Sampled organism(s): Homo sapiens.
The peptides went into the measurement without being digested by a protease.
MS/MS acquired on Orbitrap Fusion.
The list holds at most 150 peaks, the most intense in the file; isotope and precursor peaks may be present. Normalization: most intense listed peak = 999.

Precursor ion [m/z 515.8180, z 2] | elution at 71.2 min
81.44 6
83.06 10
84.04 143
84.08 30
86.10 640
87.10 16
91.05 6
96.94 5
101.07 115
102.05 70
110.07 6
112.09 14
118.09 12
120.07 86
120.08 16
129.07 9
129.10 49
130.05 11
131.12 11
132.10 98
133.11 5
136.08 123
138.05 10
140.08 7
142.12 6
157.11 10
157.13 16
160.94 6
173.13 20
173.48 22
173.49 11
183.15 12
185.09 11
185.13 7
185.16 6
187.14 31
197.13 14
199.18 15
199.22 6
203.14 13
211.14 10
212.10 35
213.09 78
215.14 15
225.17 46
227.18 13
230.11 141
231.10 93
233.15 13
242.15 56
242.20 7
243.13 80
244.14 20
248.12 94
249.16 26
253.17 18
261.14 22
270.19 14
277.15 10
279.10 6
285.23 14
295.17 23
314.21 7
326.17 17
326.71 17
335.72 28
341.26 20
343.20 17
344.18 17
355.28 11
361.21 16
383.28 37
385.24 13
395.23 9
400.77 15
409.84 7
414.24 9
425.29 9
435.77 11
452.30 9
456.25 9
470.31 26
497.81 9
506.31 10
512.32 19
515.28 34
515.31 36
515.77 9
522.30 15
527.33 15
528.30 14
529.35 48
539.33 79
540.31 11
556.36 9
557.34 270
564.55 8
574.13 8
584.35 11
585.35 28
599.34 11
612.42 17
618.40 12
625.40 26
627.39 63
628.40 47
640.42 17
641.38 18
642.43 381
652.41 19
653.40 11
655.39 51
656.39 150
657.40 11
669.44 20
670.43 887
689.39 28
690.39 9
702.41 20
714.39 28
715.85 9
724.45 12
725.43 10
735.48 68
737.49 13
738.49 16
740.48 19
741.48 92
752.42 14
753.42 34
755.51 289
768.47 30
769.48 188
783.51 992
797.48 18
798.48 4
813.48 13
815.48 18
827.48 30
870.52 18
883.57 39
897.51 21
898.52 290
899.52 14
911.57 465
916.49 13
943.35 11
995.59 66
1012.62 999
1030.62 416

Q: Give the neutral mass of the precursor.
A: (m/z − 1.00728) × 2 = 1029.621 Da.

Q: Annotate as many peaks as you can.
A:
| m/z | ion |
|---|---|
| 84.04 | immonium Q-NH3 |
| 86.10 | immonium L/I |
| 87.10 | immonium L/I M+1 |
| 101.07 | immonium Q |
| 102.05 | y1-H2O |
| 112.09 | immonium R-NH3 |
| 120.07 | y1 |
| 199.18 | internal-LI-CO |
| 227.18 | internal-LI |
| 230.11 | y2-H2O |
| 231.10 | y2-NH3 |
| 242.15 | internal-LQ |
| 242.20 | a2 |
| 248.12 | y2 |
| 253.17 | b2-NH3 |
| 270.19 | b2 |
| 314.21 | internal-LIS |
| 326.71 | b6-H2O^2+ |
| 335.72 | b6^2+ |
| 343.20 | y3-H2O |
| 344.18 | y3-NH3 |
| 355.28 | a3 |
| 361.21 | y3 |
| 383.28 | b3 |
| 452.30 | b4-H2O |
| 470.31 | b4 |
| 529.35 | a5 |
| 539.33 | b5-H2O |
| 540.31 | b5-NH3 |
| 557.34 | b5 |
| 642.43 | a6 |
| 652.41 | b6-H2O |
| 653.40 | b6-NH3 |
| 670.43 | b6 |
| 755.51 | a7 |
| 783.51 | b7 |
| 883.57 | a8 |
| 911.57 | b8 |
| 1030.62 | p |

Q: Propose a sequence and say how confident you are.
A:
1. RLISSLLQT: 0.99

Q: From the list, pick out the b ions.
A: b2, b3, b4, b5, b6, b7 and b8.